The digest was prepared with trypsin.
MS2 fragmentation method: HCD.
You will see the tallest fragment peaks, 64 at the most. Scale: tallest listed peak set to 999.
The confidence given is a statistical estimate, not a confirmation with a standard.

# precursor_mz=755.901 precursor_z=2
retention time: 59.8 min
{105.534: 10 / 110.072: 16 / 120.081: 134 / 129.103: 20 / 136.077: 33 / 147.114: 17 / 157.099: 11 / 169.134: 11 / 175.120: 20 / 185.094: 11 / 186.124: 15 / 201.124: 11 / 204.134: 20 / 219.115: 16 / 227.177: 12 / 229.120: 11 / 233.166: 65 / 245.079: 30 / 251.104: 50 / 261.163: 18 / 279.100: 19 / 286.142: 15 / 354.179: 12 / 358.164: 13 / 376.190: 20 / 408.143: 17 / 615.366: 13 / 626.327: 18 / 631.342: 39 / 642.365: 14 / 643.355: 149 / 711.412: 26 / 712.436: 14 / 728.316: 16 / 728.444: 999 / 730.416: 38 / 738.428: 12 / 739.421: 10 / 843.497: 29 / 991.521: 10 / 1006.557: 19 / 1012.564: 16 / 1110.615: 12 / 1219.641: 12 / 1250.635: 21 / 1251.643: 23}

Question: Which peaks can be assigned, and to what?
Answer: 147.114 = y1, 204.134 = y2, 631.342 = y6, 730.416 = y7, 843.497 = y8, 1006.557 = y9, 1250.635 = y11, 261.163 = b2, 376.190 = b3, 129.103 = y1-H2O, 186.124 = y2-H2O, 233.166 = a2, 358.164 = int LDE, 408.143 = int DEY, 120.081 = imm(F), 136.077 = imm(Y), 1251.643 = y11 iso1

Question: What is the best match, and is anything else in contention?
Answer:
1. FLDEYIVGQEIGK - very likely, 90%